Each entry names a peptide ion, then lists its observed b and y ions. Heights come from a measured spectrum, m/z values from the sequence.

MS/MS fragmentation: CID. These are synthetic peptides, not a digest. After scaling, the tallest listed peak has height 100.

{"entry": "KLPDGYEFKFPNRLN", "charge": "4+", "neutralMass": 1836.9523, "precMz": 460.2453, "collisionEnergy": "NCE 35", "Mz": [133.061,227.637,242.186,246.145,256.147,307.174,337.679,339.239,345.863,360.190,380.709,388.877,402.200,402.246,409.213,441.564,443.231,444.756,454.266,475.735,479.578,500.581,511.287,516.289,518.290,531.612,532.932,539.782,582.812,613.316,613.342,661.843,664.343,674.351,692.854,750.367,760.410,798.894,803.393,950.462,1078.557], "i": [1,1,7,1,1,2,24,2,6,2,1,16,24,24,1,2,13,5,1,1,1,1,20,2,1,1,6,1,100,3,3,1,2,9,1,1,1,1,1,1,1], "assignment": ["y1","b4 2+","b2","y2","b5 2+","y5 2+","b6 2+","b3","y8 3+","b9 3+","y6 2+","y9 3+","b7 2+","y3","b10 3+","b11 3+","y10 3+","y7 2+","b4","b8 2+","b12 3+","y12 3+","b5","y4","y8 2+","b13 3+","y13 3+","b9 2+","y9 2+","b10 2+","y5","b11 2+","y10 2+","b6","y11 2+","y12 2+","y6","y13 2+","b7","b8","b9"]}

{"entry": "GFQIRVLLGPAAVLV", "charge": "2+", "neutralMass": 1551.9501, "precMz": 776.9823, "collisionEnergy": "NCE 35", "Mz": [231.170,330.239,333.156,401.276,446.240,464.292,472.313,541.329,554.366,569.366,576.848,602.341,610.908,612.367,626.387,661.901,701.409,718.443,739.471,748.472,814.493,852.555,927.577,951.624,984.599,1081.652,1107.725,1152.689,1220.809,1223.726,1322.794,1435.878], "i": [2,2,1,2,2,1,1,2,3,10,3,7,3,29,52,66,6,100,22,66,16,6,61,2,11,1,1,5,1,8,11,1], "assignment": ["y2","y3","b3","y4","b4","b8 2+","y5","b10 2+","y11 2+","y6","b11 2+","b5","y12 2+","b12 2+","y7","b13 2+","b6","b14 2+","y8","y14 2+","b7","y9","b8","y10","b9","b10","y11","b11","y12","b12","b13","b14"]}

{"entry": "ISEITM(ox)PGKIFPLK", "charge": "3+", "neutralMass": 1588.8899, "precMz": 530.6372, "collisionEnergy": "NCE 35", "Mz": [179.128,201.123,252.663,260.197,309.205,330.166,357.250,373.252,450.289,487.255,504.318,523.807,543.797,544.298,574.331,617.331,617.402,630.873,691.333,695.394,722.399,738.910,788.386,802.519,845.407,899.571,973.502,1046.607,1086.586,1147.654,1233.655,1330.708], "i": [1,11,1,2,1,5,2,1,5,1,3,5,1,19,21,1,1,22,1,75,1,100,1,1,1,2,1,1,1,1,1,1], "assignment": ["y3 2+","b2","y4 2+","y2","y5 2+","b3","y3","y6 2+","y8 2+","b9 2+","y4","y9 2+","b10 2+","b5","y10 2+","b11 2+","y5","y11 2+","b6","y12 2+","b13 2+","y13 2+","b7","y7","b8","y8","b9","y9","b10","y10","b11","b12"]}

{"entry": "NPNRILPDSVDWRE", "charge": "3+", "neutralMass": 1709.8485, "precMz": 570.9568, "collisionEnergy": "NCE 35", "Mz": [212.103,241.627,298.169,303.138,304.162,326.146,352.672,354.711,396.188,403.238,460.751,482.247,490.241,502.228,504.267,553.801,558.770,595.331,605.268,611.315,615.312,693.362,704.336,704.354,708.415,750.384,782.405,791.368,798.910,805.468,906.395,920.495,1003.448,1007.527,1106.595,1116.532,1229.616], "i": [1,2,7,1,2,1,2,40,1,6,4,9,27,100,17,39,28,18,38,11,10,7,9,9,59,7,18,11,3,6,5,2,36,2,1,1,1], "assignment": ["b2","b4 2+","b5 2+","y4 2+","y2","b3","y5 2+","b6 2+","y6 2+","b7 2+","b8 2+","b4","y3","y8 2+","b9 2+","b10 2+","y9 2+","b5","y4","b11 2+","y10 2+","y11 2+","y5","b12 2+","b6","y12 2+","b13 2+","y6","y13 2+","b7","y7","b8","y8","b9","b10","y9","y10"]}

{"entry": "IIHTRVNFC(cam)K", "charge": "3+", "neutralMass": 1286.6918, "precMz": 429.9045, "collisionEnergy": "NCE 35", "Mz": [147.113,154.075,227.175,227.610,233.145,307.143,311.195,334.165,360.729,364.234,412.216,454.212,462.740,465.282,491.285,531.269,568.255,571.300,587.811,621.383,667.323,720.452,823.424,834.494,924.472,981.563], "i": [1,1,5,5,1,1,1,1,1,3,2,1,9,1,1,100,1,2,10,1,1,1,1,1,1,1], "assignment": ["y1","y2 2+","b2","y3 2+","b4 2+","y2","b5 2+","y5 2+","b6 2+","b3","y6 2+","y3","y7 2+","b4","b8 2+","y8 2+","y4","b9 2+","y9 2+","b5","y5","b6","y6","b7","y7","b8"]}

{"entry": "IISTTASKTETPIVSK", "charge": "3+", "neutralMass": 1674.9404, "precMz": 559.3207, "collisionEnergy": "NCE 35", "Mz": [227.175,234.145,272.179,314.207,322.703,333.213,387.224,401.737,415.255,437.748,446.297,452.261,501.795,516.303,516.782,543.350,545.311,567.306,580.830,587.340,631.354,644.398,672.374,674.372,681.877,721.909,725.393,765.425,773.440,781.935,802.467,874.488,903.515,1002.583,1032.557,1133.605], "i": [6,1,1,1,1,1,1,1,1,1,1,1,1,1,2,2,1,1,2,1,3,2,1,1,2,1,100,1,2,5,1,1,1,1,1,1], "assignment": ["b2","y2","y5 2+","b3","y6 2+","y3","y7 2+","b8 2+","b4","y8 2+","y4","b9 2+","y9 2+","b5","b10 2+","y5","y10 2+","b11 2+","y11 2+","b6","y12 2+","y6","b13 2+","b7","y13 2+","b14 2+","y14 2+","b15 2+","y7","y15 2+","b8","y8","b9","y9","b10","b11"]}

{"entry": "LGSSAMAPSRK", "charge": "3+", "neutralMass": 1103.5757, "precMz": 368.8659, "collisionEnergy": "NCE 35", "Mz": [147.113,152.111,171.113,244.153,258.145,279.672,345.177,345.192,380.710,390.246,416.214,424.226,467.742,479.742,487.299,496.253,547.254,558.336,618.292,689.376], "i": [1,1,15,13,2,3,3,3,4,1,2,6,83,2,41,100,5,3,1,1], "assignment": ["y1","y2 2+","b2","y4 2+","b3","y5 2+","b4","y6 2+","y7 2+","y3","b5","y8 2+","y9 2+","b10 2+","y4","y10 2+","b6","y5","b7","y6"]}

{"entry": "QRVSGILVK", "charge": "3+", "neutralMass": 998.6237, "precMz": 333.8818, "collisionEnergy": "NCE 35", "Mz": [123.594,143.087,147.113,180.136,192.621,236.137,236.678,246.181,264.648,265.189,285.167,308.705,321.190,358.239,359.265,377.732,384.235,427.266,436.290,471.267,472.349,528.289,529.371,616.403,641.373,715.471,754.457], "i": [1,5,15,20,4,20,20,24,6,6,5,10,21,2,100,7,7,5,14,6,10,14,14,4,8,1,1], "assignment": ["y2 2+","b2 2+","y1","y3 2+","b3 2+","b4 2+","y4 2+","y2","b5 2+","y5 2+","b2","y6 2+","b6 2+","y7 2+","y3","b7 2+","b3","b8 2+","y8 2+","b4","y4","b5","y5","y6","b6","y7","b7"]}

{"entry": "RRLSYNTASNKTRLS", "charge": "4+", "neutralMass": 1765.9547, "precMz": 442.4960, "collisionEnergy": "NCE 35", "Mz": [157.108,171.780,188.121,202.131,213.650,219.134,226.134,238.645,240.145,257.166,264.149,269.156,297.831,302.692,313.210,321.510,326.517,338.698,350.521,359.714,364.532,375.235,388.535,395.720,403.230,418.886,446.243,464.916,476.283,481.762,485.591,489.272,513.326,516.950,525.278,537.625,546.294,554.645,582.299,604.378,627.826,646.347,671.341,676.389,718.421,774.921,790.432,805.453,876.490,891.480,962.517,977.537,1049.549], "i": [1,1,1,1,1,3,20,3,3,2,1,1,1,7,8,2,1,5,12,8,2,16,19,14,11,2,14,3,100,65,1,3,2,21,78,14,9,6,47,15,6,9,2,1,5,1,1,4,1,1,1,1,1], "assignment": ["b2 2+","b4 3+","y3 2+","y5 3+","b3 2+","y2","b5 3+","y4 2+","y6 3+","b4 2+","b6 3+","y7 3+","b7 3+","y5 2+","b2","b8 3+","y9 3+","b5 2+","b9 3+","y6 2+","y10 3+","y3","b10 3+","b6 2+","y7 2+","y11 3+","b7 2+","b12 3+","y4","b8 2+","y13 3+","y9 2+","b4","b13 3+","b9 2+","y14 3+","y10 2+","b14 3+","b10 2+","y5","y11 2+","b11 2+","y12 2+","b5","y6","b13 2+","b6","y7","y8","b7","b8","y9","b9"]}

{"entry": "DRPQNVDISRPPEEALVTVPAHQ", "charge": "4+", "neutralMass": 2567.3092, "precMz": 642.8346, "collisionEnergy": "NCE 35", "Mz": [185.098,226.616,249.127,272.135,276.150,284.135,306.148,326.674,355.172,355.683,369.188,376.208,394.539,413.196,426.890,432.751,452.225,459.241,468.269,469.738,497.247,502.255,513.254,515.279,532.790,544.290,545.269,551.294,568.948,581.984,591.305,597.312,606.643,611.290,639.666,652.341,653.350,688.357,691.364,694.364,710.358,751.410,762.401,766.401,772.415,817.400,818.435,825.385,852.919,864.494,872.473,909.461,929.987,958.995,979.521,1025.501,1059.053,1064.573,1100.572,1107.579,1143.098,1211.627], "i": [1,2,1,1,1,4,3,1,1,4,1,5,1,1,1,1,100,1,1,2,1,1,1,1,1,1,4,25,32,2,9,3,64,3,1,35,14,1,6,2,1,17,1,1,1,8,2,2,59,2,1,100,3,18,1,1,3,1,1,1,1,1], "assignment": ["b3 2+","y4 2+","b4 2+","b2","y5 2+","y2","b5 2+","y6 2+","y3","b6 2+","b3","y7 2+","b10 3+","b7 2+","b11 3+","y8 2+","y4","b12 3+","y9 2+","b8 2+","b4","b13 3+","b9 2+","y14 3+","y10 2+","y15 3+","b14 3+","y5","b15 3+","y16 3+","b10 2+","y11 2+","b16 3+","b5","b17 3+","y6","y18 3+","b12 2+","y19 3+","y13 2+","b6","y7","b21 3+","y21 3+","y14 2+","b14 2+","y22 3+","b7","b15 2+","y8","y16 2+","b16 2+","y17 2+","b17 2+","y18 2+","b9","b19 2+","y10","y20 2+","b20 2+","b21 2+","b22 2+"]}

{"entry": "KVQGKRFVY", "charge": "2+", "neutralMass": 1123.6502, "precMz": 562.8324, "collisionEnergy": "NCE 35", "Mz": [182.081,207.129,228.171,281.150,356.229,385.221,413.251,422.761,428.218,449.251,472.295,498.785,541.346,584.319,697.447,712.414,769.436,844.515,897.494,943.584,996.562], "i": [2,1,6,2,4,1,2,5,1,21,100,61,10,10,5,5,42,2,52,2,25], "assignment": ["y1","b4 2+","b2","y2","b3","y6 2+","b4","b7 2+","y3","y7 2+","b8 2+","y8 2+","b5","y4","b6","y5","y6","b7","y7","b8","y8"]}

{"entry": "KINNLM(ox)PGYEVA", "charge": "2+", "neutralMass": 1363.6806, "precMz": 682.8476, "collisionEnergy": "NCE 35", "Mz": [242.186,318.166,356.229,414.226,470.272,481.229,524.268,538.251,583.356,588.790,635.304,638.324,730.392,782.339,827.444,884.466,895.423,1009.466,1047.529,1123.509,1176.572,1236.593,1275.640], "i": [1,4,1,1,2,1,4,1,14,27,65,100,71,11,1,2,2,1,18,1,15,1,1], "assignment": ["b2","y3","b3","b7 2+","b4","y4","b9 2+","y5","b5","b10 2+","y6","b11 2+","b6","y7","b7","b8","y8","y9","b9","y10","b10","y11","b11"]}

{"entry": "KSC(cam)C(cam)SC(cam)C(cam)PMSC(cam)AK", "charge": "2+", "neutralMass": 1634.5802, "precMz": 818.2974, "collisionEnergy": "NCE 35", "Mz": [376.165,378.181,392.133,427.172,465.213,507.187,520.674,536.196,586.195,596.253,623.228,629.711,630.719,693.306,709.726,710.734,745.245,754.250,783.258,853.336,943.289,1013.367,1040.342,1100.399,1171.382,1258.414,1260.430,1418.445,1420.460,1489.482,1507.493], "i": [3,20,1,2,32,1,2,4,4,8,6,5,6,100,7,21,13,49,20,43,50,30,3,55,31,19,33,20,24,31,60], "assignment": ["b3","y3","b6 2+","y7 2+","y4","y8 2+","b8 2+","b4","b9 2+","y5","b5","b10 2+","y10 2+","y6","b11 2+","y11 2+","b12 2+","y12 2+","b6","y7","b7","y8","b8","y9","b9","b10","y10","b11","y11","b12","y12"]}

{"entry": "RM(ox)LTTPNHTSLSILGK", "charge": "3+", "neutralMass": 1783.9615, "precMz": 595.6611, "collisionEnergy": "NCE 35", "Mz": [204.134,209.118,259.171,304.144,310.165,317.218,358.692,359.229,415.713,417.228,430.302,478.282,484.243,517.334,518.276,534.766,535.304,578.282,583.830,619.323,630.419,634.354,634.824,678.340,716.376,717.451,734.882,741.420,791.424,814.937,818.498,819.935,830.419,955.557,967.478,1069.600,1155.557,1166.653,1267.700,1268.642,1355.674], "i": [4,3,1,1,1,5,1,1,1,2,2,15,19,7,6,17,12,38,100,13,5,2,4,11,2,30,6,3,16,5,25,17,21,3,1,1,1,1,1,1,1], "assignment": ["y2","b3 2+","y5 2+","b2","b5 2+","y3","b6 2+","y7 2+","b7 2+","b3","y4","y9 2+","b8 2+","y5","b4","b9 2+","y10 2+","b10 2+","y11 2+","b5","y6","y12 2+","b11 2+","b12 2+","b6","y7","b13 2+","y14 2+","b14 2+","y15 2+","y8","b15 2+","b7","y9","b8","y10","b10","y11","y12","b11","b12"]}